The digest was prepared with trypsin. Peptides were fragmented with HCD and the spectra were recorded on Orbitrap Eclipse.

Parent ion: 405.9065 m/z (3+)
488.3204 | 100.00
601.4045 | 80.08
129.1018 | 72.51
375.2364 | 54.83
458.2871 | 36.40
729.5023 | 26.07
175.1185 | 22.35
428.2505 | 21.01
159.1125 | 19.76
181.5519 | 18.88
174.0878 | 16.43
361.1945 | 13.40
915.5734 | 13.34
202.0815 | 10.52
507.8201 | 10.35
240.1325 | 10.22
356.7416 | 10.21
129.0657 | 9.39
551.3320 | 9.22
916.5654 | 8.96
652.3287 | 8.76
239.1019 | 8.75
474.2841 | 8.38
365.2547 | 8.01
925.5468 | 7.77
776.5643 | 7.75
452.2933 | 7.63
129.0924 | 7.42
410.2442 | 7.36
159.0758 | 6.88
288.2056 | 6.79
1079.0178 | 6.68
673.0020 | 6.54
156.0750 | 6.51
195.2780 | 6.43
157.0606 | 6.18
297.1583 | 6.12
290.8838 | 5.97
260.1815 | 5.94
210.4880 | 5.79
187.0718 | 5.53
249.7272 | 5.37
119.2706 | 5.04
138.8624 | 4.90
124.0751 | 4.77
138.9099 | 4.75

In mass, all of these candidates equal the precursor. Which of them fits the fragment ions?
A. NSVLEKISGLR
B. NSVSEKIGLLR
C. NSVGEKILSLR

The answer is C, NSVGEKILSLR. Matched b and y ions stand at 7 for A, 7 for B and 12 for C.

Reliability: 99%
Fragment annotation:
159.0758	GE-28 internal
174.0878	a2
175.1185	y1
187.0718	GE internal
202.0815	b2
288.2056	y2
356.7416	y6-17^2
365.2547	y6^2
375.2364	y3
428.2505	GEKI internal
458.2871	y8^2
488.3204	y4
507.8201	y9^2
551.3320	y10^2
601.4045	y5
729.5023	y6
915.5734	y8